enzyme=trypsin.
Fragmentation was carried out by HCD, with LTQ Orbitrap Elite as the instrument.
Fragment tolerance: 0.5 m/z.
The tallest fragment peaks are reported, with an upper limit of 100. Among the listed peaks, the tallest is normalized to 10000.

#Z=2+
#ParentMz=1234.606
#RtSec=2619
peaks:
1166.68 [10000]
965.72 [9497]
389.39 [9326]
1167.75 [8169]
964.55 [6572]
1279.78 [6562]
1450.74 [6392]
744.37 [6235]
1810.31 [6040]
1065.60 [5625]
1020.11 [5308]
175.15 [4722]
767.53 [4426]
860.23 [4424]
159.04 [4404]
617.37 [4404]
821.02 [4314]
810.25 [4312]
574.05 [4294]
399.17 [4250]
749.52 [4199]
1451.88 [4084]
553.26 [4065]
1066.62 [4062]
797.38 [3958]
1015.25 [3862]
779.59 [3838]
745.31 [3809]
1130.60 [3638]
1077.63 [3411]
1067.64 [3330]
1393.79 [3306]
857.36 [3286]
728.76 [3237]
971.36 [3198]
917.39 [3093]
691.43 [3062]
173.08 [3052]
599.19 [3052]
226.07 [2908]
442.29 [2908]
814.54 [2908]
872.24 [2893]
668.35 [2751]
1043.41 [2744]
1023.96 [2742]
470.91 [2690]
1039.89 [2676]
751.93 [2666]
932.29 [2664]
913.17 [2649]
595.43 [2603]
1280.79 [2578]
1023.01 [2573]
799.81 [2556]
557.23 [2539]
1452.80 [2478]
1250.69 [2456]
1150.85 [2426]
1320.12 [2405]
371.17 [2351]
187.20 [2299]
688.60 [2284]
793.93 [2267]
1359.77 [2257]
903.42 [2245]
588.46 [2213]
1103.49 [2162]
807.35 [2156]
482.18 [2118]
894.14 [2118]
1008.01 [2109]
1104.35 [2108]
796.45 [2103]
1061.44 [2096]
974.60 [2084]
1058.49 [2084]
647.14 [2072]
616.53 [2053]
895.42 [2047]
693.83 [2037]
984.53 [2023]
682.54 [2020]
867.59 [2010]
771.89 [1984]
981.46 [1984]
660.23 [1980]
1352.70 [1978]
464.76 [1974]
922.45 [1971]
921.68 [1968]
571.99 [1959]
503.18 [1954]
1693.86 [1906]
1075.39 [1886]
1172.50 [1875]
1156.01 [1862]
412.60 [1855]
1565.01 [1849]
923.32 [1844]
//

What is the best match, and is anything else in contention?
VTWTATDENGNITTGYQNITIR
Assignment confidence: 0.99

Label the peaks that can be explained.
159.04 is immonium W | 173.08 is a2 | 175.15 is y1 | 389.39 is y3 | 616.53 is y5 | 660.23 is b6 | 744.37 is y6 | 745.31 is y6+i | 964.55 is y8 | 1058.49 is b10-NH3 | 1065.60 is y9 | 1066.62 is y9+i | 1075.39 is b10 | 1166.68 is y10 | 1167.75 is y10+i | 1172.50 is b11-NH3 | 1279.78 is y11 | 1280.79 is y11+i | 1393.79 is y12 | 1450.74 is y13 | 1451.88 is y13+i | 1693.86 is y15

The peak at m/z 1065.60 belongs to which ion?
The signal at m/z 1065.60 is annotated y9: the last 9 residues (TGYQNITIR), charge 1+.